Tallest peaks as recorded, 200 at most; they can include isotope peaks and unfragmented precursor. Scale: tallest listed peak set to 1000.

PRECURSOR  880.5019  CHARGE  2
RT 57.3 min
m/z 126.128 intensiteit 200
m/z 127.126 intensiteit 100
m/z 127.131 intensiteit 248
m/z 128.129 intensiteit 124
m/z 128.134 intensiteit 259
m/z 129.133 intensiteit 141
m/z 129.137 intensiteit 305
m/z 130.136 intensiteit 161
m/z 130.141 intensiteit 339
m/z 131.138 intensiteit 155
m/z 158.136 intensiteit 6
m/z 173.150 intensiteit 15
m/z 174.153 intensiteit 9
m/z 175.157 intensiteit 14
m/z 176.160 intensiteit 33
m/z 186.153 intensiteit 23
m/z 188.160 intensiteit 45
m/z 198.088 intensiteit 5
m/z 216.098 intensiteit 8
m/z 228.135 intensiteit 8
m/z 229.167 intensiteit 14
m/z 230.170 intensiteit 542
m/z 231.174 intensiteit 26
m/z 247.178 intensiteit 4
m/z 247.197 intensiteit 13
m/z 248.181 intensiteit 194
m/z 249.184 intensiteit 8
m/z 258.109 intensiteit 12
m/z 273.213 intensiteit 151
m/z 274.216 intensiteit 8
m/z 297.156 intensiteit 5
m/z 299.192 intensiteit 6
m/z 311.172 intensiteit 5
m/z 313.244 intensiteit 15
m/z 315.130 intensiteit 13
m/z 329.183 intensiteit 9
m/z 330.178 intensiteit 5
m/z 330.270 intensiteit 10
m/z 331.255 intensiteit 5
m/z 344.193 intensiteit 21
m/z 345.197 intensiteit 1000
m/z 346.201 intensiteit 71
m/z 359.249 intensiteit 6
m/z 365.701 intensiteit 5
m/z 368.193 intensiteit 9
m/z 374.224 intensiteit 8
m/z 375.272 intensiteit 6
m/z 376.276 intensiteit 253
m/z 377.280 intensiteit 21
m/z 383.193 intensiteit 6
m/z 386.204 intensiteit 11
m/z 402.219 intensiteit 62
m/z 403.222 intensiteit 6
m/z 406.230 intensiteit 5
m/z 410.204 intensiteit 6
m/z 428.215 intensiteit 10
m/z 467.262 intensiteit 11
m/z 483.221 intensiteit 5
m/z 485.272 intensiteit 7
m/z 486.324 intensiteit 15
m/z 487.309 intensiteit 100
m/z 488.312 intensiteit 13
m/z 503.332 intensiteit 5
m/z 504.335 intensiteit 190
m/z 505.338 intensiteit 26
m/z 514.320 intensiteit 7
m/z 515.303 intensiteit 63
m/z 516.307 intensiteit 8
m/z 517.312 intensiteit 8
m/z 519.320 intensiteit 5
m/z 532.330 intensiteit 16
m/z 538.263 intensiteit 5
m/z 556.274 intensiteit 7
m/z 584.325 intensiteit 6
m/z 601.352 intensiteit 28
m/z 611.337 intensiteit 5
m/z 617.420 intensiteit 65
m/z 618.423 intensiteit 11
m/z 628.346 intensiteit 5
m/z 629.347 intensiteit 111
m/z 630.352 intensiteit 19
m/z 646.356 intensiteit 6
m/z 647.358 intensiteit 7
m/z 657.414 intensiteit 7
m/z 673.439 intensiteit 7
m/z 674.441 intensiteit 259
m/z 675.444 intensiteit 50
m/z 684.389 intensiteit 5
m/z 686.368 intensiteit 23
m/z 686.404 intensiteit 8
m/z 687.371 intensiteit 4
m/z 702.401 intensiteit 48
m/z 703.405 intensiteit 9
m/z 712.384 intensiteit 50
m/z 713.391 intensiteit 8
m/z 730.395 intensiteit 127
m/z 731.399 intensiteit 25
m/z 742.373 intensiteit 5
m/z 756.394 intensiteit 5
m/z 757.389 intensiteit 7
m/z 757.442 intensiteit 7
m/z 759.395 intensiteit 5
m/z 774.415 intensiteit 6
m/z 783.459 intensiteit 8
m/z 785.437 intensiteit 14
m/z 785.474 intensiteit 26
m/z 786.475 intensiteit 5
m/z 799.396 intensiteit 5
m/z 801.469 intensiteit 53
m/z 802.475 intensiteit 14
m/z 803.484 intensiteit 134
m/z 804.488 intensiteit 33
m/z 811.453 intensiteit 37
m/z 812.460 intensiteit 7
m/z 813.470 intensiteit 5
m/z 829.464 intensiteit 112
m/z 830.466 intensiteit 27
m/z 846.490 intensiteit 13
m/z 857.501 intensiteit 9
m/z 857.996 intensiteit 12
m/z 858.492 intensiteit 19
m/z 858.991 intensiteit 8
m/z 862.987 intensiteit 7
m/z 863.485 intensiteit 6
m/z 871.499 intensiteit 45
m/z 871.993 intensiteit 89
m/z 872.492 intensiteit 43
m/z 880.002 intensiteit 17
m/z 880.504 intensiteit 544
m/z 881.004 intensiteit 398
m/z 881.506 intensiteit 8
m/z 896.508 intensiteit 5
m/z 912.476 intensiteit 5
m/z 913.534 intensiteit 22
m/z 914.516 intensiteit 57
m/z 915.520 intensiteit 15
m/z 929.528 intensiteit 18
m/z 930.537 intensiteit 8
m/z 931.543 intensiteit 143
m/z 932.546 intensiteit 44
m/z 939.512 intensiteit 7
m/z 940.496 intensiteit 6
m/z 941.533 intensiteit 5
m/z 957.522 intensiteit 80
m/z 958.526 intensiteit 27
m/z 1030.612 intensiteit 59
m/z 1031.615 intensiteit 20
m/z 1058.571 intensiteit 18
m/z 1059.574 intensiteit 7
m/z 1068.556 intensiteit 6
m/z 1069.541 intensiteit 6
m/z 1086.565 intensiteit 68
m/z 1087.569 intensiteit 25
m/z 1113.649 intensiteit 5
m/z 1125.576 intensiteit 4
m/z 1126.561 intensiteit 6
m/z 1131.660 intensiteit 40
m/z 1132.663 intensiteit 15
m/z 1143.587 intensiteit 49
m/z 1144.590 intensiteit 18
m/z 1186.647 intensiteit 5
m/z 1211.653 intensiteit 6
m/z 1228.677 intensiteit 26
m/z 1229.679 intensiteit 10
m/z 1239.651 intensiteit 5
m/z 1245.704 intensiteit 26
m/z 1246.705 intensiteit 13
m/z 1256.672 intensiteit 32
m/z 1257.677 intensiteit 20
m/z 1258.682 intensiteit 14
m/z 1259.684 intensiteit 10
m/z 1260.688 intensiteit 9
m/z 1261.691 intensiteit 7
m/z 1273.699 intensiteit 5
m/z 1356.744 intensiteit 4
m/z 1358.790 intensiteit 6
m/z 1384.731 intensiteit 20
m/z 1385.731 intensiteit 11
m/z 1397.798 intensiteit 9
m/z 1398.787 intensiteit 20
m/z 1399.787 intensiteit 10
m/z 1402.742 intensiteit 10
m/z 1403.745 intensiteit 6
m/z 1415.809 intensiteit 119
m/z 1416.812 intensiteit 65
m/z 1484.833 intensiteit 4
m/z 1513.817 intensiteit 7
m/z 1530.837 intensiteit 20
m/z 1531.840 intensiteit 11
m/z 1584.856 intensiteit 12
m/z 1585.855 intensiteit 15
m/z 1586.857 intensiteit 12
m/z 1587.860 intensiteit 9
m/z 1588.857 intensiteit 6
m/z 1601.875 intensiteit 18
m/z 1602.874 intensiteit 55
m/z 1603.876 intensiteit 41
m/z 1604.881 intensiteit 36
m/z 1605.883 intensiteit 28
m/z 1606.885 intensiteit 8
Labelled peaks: reporter ion at 126.128; reporter ion at 127.126; reporter ion at 127.131; reporter ion at 128.129; reporter ion at 128.134; reporter ion at 129.133; reporter ion at 129.137; reporter ion at 130.136; reporter ion at 130.141; reporter ion at 131.138; internal-NT-H2O at 198.088; internal-NT at 216.098; internal-LN at 228.135; whole tag at 230.170; whole tag M+1 at 231.174; internal-QE at 258.109; internal-LNT-H2O at 311.172; internal-QEG at 315.130; internal-LNT at 329.183; b1 at 345.197; b1 M+1 at 346.201; y1-NH3 at 359.249; a2 at 374.224; y1 at 376.276; y1 M+1 at 377.280; internal-GLNT at 386.204; b2 at 402.219; b2 M+1 at 403.222; internal-QEGL at 428.215; y2-H2O at 486.324; a3 at 487.309; a3 M+1 at 488.312; y2 at 504.335; y2 M+1 at 505.338; b3 at 515.303; b3 M+1 at 516.307; a4 at 601.352; b4-H2O at 611.337; y3 at 617.420; y3 M+1 at 618.423; b4 at 629.347; b4 M+1 at 630.352; y4-NH3 at 657.414; y4 at 674.441; y4 M+1 at 675.444; a5 at 702.401; a5 M+1 at 703.405; b5-H2O at 712.384; b5-H2O M+1 at 713.391; b5 at 730.395; b5 M+1 at 731.399; y5-H2O at 785.474; y5-H2O M+1 at 786.475; a6 at 801.469; a6 M+1 at 802.475; y5 at 803.484; y5 M+1 at 804.488; b6-H2O at 811.453; b6-H2O M+1 at 812.460; b6 at 829.464; b6 M+1 at 830.466; parent-H2O++ at 871.499; parent-NH3++ at 871.993; parent-NH3++ M+1 at 872.492; parent++ at 880.504; parent++ M+1 at 881.004; parent++ M+2 at 881.506; y6-H2O at 913.534; y6-NH3 at 914.516; y6-NH3 M+1 at 915.520; a7 at 929.528; a7 M+1 at 930.537; y6 at 931.543; y6 M+1 at 932.546; b7-H2O at 939.512; b7-NH3 at 940.496; b7 at 957.522; b7 M+1 at 958.526; y7 at 1030.612; y7 M+1 at 1031.615; a8 at 1058.571; a8 M+1 at 1059.574; b8-H2O at 1068.556; b8-NH3 at 1069.541; b8 at 1086.565; b8 M+1 at 1087.569; y8-H2O at 1113.649; b9-H2O at 1125.576; b9-NH3 at 1126.561; y8 at 1131.660; y8 M+1 at 1132.663; b9 at 1143.587; b9 M+1 at 1144.590; y9-NH3 at 1228.677; y9-NH3 M+1 at 1229.679; b10-NH3 at 1239.651; y9 at 1245.704; y9 M+1 at 1246.705; b10 at 1256.672; b10 M+1 at 1257.677; b10 M+2 at 1258.682; b10 M+3 at 1259.684; a11 at 1356.744; y10 at 1358.790; b11 at 1384.731; b11 M+1 at 1385.731; y11-H2O at 1397.798; y11-NH3 at 1398.787; y11-NH3 M+1 at 1399.787; y11 at 1415.809; y11 M+1 at 1416.812
Best candidate: [+229.1629]-DGLNTVQEGLQK[+229.1629]
Confidence: 99%
Modifications: a TMT 6/10/11-plex tag on the N-terminus and a TMT 6/10/11-plex tag on K12
Calculated monoisotopic mass: 1758.9882 Da
Error: +0.6 ppm
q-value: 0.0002
Precursor neutral mass: 1758.989 Da
Order taken from the database: none

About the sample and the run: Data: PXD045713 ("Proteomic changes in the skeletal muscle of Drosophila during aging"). Source species: Drosophila melanogaster. Sample details: run type: fraction series; strain: w1118; material: thorax (skeletal muscle), male; mixed conditions: age 1 week and 8 weeks; fraction: 12. Proteins were proteolysed with trypsin. The fragmentation method was HCD, and the measurements were made on Orbitrap Fusion.